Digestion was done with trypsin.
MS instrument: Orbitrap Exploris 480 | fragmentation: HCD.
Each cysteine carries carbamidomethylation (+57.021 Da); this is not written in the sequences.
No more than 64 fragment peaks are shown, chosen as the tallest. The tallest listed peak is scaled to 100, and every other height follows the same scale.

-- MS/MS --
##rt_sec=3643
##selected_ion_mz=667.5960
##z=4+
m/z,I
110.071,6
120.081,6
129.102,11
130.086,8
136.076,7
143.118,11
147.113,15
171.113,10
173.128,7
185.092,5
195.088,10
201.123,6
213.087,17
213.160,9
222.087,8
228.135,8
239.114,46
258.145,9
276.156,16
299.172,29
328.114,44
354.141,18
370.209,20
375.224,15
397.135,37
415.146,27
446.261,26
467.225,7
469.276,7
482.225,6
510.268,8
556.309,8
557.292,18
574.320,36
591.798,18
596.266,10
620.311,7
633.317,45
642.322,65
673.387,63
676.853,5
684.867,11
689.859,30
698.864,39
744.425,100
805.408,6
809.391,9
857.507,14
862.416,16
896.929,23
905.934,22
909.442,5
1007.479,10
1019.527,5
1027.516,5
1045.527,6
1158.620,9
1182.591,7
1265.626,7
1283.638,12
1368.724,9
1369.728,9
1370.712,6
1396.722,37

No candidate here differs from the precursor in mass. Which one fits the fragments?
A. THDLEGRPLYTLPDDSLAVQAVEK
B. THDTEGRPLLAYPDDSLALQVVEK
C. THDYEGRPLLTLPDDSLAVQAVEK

A; THDLEGRPLYTLPDDSLAVQAVEK.

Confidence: 99%
Fragment ions: 147.113 is y1, 276.156 is y2, 375.224 is y3, 446.261 is y4, 574.320 is y5, 673.387 is y6, 744.425 is y7, 857.507 is y8, 239.114 is b2, 354.141 is b3, 467.225 is b4, 596.266 is b5, 809.391 is b7, 1019.527 is b9, 510.268 is b9(2+), 1182.591 is b10, 591.798 is b10(2+), 1283.638 is b11, 642.322 is b11(2+), 1396.722 is b12, 698.864 is b12(2+), 862.416 is b15(2+), 905.934 is b16(2+), 129.102 is y1-18, 130.086 is y1-17, 258.145 is y2-18, 556.309 is y5-18, 557.292 is y5-17, 1265.626 is b11-18, 633.317 is b11-18(2+), 689.859 is b12-18(2+), 896.929 is b16-18(2+), 1368.724 is a12, 143.118 is internal AV-28, 171.113 is internal AV, 173.128 is internal SL-28, 185.092 is internal PD-28, 201.123 is internal SL, 213.087 is internal PD, 228.135 is internal VQ, 299.172 is internal AVQ, 328.114 is internal PDD, 370.209 is internal AVQA, 415.146 is internal PDDS, 110.071 is Imm-H, 136.076 is Imm-Y, 1369.728 is a12 iso1